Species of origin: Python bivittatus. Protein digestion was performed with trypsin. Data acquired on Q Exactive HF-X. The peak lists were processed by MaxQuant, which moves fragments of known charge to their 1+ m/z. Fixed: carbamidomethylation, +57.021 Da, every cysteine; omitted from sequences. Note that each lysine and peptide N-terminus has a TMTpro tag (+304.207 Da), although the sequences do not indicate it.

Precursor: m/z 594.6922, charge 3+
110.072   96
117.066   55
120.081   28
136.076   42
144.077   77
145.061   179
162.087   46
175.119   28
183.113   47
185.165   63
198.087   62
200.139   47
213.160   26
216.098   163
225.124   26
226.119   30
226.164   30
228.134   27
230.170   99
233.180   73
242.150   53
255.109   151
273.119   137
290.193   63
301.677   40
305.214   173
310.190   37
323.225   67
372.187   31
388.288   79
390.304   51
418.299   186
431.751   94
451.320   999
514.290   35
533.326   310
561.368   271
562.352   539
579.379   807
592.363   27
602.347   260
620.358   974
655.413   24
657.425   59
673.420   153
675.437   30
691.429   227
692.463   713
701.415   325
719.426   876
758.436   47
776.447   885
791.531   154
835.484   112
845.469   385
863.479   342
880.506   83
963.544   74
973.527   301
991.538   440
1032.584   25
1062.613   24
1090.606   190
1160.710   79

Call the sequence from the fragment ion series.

Taking the precursor at m/z 594.6922 with its charge of 3+, we get a neutral mass of 1781.055 Da.

y ladder (C-terminus first), start = water + proton (19.018):
y1 451.320: +432.302 = K(+304.21)
y2 579.379: +128.059 = Q
y3 692.463: +113.084 = L/I
y4 791.531: +99.068 = V
From the last y ion up to MH+: 990.53 = a gap, left open

b series, read from the N-terminus, beginning at a proton (1.007):
b1 418.299: +417.292 = L/I with the terminal +304.21
b2 533.326: +115.027 = D
b3 620.358: +87.032 = S
b4 719.426: +99.068 = V
b5 776.447: +57.021 = G
b6 863.479: +87.032 = S
b7 991.538: +128.059 = Q
b8 1090.606: +99.068 = V
From the final b ion to the whole peptide (MH+ minus water): 673.45 = a gap, left open

Matched to IDSVGSQVLQK, 1781.054 Da calc. Note that the steps do not separate L from I.

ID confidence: almost certain
Assigned peaks:
117.066  GS-CO internal
145.061  GS internal
185.165  VL-CO internal
198.087  SQ-H2O internal
200.139  QV-CO internal
213.160  VL internal
216.098  SQ internal
226.164  y1^2
228.134  QV internal
242.150  LQ internal
255.109  GSQ-H2O internal
273.119  GSQ internal
290.193  y2^2
305.214  intact tag
372.187  VGSQ internal
390.304  a1
418.299  b1
451.320  y1
533.326  b2
561.368  y2-H2O
562.352  y2-NH3
579.379  y2
592.363  a3
602.347  b3-H2O
620.358  b3
675.437  y3-NH3
691.429  a4
692.463  y3
701.415  b4-H2O
719.426  b4
758.436  b5-H2O
776.447  b5
791.531  y4
835.484  a6
845.469  b6-H2O
863.479  b6
963.544  a7
973.527  b7-H2O
991.538  b7
1062.613  a8
1090.606  b8